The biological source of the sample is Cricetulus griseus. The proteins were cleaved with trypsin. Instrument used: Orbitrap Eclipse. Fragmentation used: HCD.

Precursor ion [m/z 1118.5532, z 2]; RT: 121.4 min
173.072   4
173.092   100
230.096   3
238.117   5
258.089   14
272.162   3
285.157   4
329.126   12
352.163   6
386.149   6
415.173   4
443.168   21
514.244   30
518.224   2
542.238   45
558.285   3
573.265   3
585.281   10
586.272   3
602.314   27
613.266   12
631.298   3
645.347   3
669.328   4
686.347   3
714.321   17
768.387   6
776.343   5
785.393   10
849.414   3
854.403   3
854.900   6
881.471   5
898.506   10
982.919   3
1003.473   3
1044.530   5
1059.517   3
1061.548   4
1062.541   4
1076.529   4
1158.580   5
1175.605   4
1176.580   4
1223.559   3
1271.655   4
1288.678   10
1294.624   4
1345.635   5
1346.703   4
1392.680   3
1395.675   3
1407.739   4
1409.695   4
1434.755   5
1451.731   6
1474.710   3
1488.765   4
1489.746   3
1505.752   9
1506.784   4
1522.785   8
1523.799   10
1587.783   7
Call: IVSNSGLNIYNLYAPC[Carbamidomethyl]AGGVPG, fairly high
Elemental formula: C99H154N26O31S | Monoisotopic mass: 2235.0994 Da | Error: -3.4 ppm | Bond coverage: 9 of 21 | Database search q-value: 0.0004 | Neutral mass: 2235.092 Da | Cleavage: one end was not made by the enzyme | Stretches of unproven order: I1-G6, L7-I9, P15-G19, P21-G22
Peak identities: 173.092 (y2) | 542.238 (internal PC[Carbamidomethyl]AGGV) | 443.168 (internal PC[Carbamidomethyl]AGG) | 714.321 (y8) | 329.126 (internal APC[Carbamidomethyl]) | 1288.678 (b12) | 1523.799 (b14 13C) | 898.506 (b9) | 1505.752 (b14-NH3) | 1522.785 (b14) | 1451.731 (b13) | 386.149 (internal PC[Carbamidomethyl]AG) | 768.387 (b8-NH3) | 1158.580 (b11-NH3) | 1044.530 (b10-NH3) | 881.471 (b9-NH3) | 1434.755 (b13-NH3) | 1271.655 (b12-NH3) | 285.157 (internal GLN) | 1175.605 (b11) | 1061.548 (b10) | 272.162 (y3) | 558.285 (b6)